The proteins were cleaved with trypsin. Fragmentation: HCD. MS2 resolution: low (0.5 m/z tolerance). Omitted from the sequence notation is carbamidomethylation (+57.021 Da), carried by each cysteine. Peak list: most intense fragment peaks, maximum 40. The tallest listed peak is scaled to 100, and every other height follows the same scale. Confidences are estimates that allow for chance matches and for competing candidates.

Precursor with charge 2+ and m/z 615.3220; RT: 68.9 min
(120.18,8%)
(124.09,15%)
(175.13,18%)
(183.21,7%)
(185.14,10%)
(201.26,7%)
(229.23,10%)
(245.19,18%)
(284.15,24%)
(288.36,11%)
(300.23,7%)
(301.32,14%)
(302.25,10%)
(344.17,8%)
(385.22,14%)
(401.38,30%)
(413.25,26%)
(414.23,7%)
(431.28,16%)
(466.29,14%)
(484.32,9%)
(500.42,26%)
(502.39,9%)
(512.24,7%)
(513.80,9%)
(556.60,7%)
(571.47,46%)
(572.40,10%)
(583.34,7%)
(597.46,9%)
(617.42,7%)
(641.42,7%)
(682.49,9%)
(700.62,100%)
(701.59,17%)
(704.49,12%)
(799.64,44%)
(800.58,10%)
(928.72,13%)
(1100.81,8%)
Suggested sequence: EGDEVEAVILR [near certain]
Chemical formula: C52H88N14O20 | Bond coverage: 9 of 10 | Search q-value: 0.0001 | Protein: Small ribosomal subunit protein bS1 (DR_1983, Q9RSY6) | Location: 430-440 | Species: Deinococcus radiodurans | Order not fixed by the main ion series: G2-D3
Ion assignments:
  175.13 y1
  284.15 b3-H2O
  288.36 y2
  302.25 b3
  401.38 y3
  413.25 b4-H2O
  431.28 b4
  500.42 y4
  502.39 a5
  512.24 b5-H2O
  571.47 y5
  572.40 y5 M+1
  641.42 b6-H2O
  682.49 y6-H2O
  700.62 y6
  701.59 y6 M+1
  799.64 y7
  800.58 y7 M+1
  928.72 y8
  1100.81 y10